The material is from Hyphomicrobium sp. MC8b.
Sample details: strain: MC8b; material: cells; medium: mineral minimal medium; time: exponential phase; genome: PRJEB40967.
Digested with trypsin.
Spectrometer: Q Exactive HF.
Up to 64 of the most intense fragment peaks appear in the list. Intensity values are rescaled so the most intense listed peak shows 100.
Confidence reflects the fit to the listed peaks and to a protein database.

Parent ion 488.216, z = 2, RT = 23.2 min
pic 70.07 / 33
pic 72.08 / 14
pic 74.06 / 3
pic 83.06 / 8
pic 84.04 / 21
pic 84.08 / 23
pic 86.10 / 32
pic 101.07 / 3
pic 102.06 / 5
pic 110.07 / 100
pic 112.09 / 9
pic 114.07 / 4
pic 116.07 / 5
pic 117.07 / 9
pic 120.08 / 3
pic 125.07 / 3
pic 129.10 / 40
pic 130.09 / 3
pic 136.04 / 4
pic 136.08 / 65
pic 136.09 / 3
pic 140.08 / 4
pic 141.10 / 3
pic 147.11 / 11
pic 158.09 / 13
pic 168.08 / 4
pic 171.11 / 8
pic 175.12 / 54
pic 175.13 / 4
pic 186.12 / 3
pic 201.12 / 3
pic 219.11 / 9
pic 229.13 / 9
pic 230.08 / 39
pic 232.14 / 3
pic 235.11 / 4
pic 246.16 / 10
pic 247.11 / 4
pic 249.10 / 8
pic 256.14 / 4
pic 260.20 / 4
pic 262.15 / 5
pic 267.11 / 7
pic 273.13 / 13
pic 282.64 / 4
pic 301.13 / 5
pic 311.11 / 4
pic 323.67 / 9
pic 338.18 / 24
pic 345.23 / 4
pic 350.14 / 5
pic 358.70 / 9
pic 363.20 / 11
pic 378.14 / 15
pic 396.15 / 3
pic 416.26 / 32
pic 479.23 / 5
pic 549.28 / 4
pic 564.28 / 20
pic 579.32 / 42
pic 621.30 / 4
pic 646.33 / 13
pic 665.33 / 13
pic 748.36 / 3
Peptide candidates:
1. YM[+15.9949]TPEYR 90%
Modifications: oxidation on M2
Matched intensity: 33%
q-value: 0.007
Residues whose order the peaks leave open: Y1-M2, P4-E5
Annotation:
pic 70.07 / 33 [imm P]
pic 72.08 / 14 [?]
pic 74.06 / 3 [imm T]
pic 83.06 / 8 [?]
pic 84.04 / 21 [imm E-H2O]
pic 84.08 / 23 [?]
pic 86.10 / 32 [?]
pic 101.07 / 3 [?]
pic 102.06 / 5 [imm E]
pic 110.07 / 100 [?]
pic 112.09 / 9 [imm R-NH3]
pic 114.07 / 4 [?]
pic 116.07 / 5 [?]
pic 117.07 / 9 [?]
pic 120.08 / 3 [?]
pic 125.07 / 3 [?]
pic 129.10 / 40 [?]
pic 130.09 / 3 [?]
pic 136.04 / 4 [?]
pic 136.08 / 65 [imm Y]
pic 136.09 / 3 [?]
pic 140.08 / 4 [?]
pic 141.10 / 3 [?]
pic 147.11 / 11 [?]
pic 158.09 / 13 [y1-NH3]
pic 168.08 / 4 [?]
pic 171.11 / 8 [?]
pic 175.12 / 54 [y1]
pic 175.13 / 4 [?]
pic 186.12 / 3 [?]
pic 201.12 / 3 [?]
pic 219.11 / 9 [?]
pic 229.13 / 9 [?]
pic 230.08 / 39 [?]
pic 232.14 / 3 [?]
pic 235.11 / 4 [?]
pic 246.16 / 10 [?]
pic 247.11 / 4 [b2-CH4SO]
pic 249.10 / 8 [?]
pic 256.14 / 4 [?]
pic 260.20 / 4 [?]
pic 262.15 / 5 [?]
pic 267.11 / 7 [?]
pic 273.13 / 13 [?]
pic 282.64 / 4 [y4^2]
pic 301.13 / 5 [?]
pic 311.11 / 4 [b2]
pic 323.67 / 9 [?]
pic 338.18 / 24 [y2]
pic 345.23 / 4 [?]
pic 350.14 / 5 [?]
pic 358.70 / 9 [?]
pic 363.20 / 11 [?]
pic 378.14 / 15 [?]
pic 396.15 / 3 [?]
pic 416.26 / 32 [?]
pic 479.23 / 5 [?]
pic 549.28 / 4 [?]
pic 564.28 / 20 [y4]
pic 579.32 / 42 [?]
pic 621.30 / 4 [?]
pic 646.33 / 13 [?]
pic 665.33 / 13 [y5]
pic 748.36 / 3 [y6-CH4SO]